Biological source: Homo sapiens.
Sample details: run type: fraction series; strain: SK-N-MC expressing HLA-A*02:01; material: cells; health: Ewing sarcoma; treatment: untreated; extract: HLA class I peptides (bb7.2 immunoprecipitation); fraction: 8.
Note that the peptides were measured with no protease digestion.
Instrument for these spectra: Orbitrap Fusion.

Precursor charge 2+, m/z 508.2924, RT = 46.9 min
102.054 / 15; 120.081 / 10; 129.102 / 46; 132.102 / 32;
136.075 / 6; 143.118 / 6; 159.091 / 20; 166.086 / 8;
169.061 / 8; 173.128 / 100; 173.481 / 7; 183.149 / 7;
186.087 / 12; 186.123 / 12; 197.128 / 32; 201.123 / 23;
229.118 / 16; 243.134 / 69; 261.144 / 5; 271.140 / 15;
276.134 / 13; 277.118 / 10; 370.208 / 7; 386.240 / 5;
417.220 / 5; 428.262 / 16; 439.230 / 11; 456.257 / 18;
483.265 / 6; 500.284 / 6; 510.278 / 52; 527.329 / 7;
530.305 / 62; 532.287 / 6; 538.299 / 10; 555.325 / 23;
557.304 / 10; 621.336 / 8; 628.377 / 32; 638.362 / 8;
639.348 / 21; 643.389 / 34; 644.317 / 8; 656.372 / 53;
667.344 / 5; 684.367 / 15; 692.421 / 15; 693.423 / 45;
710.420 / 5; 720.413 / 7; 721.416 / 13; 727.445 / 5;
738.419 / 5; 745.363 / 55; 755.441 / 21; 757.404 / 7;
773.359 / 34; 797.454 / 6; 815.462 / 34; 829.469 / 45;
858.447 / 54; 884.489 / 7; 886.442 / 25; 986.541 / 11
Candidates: {"SLGKNGVVEL": 0.99}
Formula: C44H78N12O15
Calculated mass: 1014.5710 Da
Error: -0.7 ppm
Intensity explained: 37%
Cleavages seen: 7 of 9
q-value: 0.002
From protein: Cytosolic carboxypeptidase 1 (AGTPBP1, Q9UPW5)
Protein positions: 195-204
Species: Homo sapiens
Precursor neutral mass: 1014.570 Da
Order not shown by the fragments: S1-L2, G3-K4
Fragment ions:
102.054  imm(E)
132.102  y1
173.128  a2
201.123  b2
243.134  y2-H2O
261.144  y2
271.140  NGV internal
370.208  NGVV internal
386.240  b4
500.284  b5
557.304  b6
628.377  a7
638.362  b7-H2O
639.348  b7-NH3
656.372  b7
727.445  a8
738.419  b8-NH3
755.441  b8
797.454  y8-H2O
815.462  y8
884.489  b9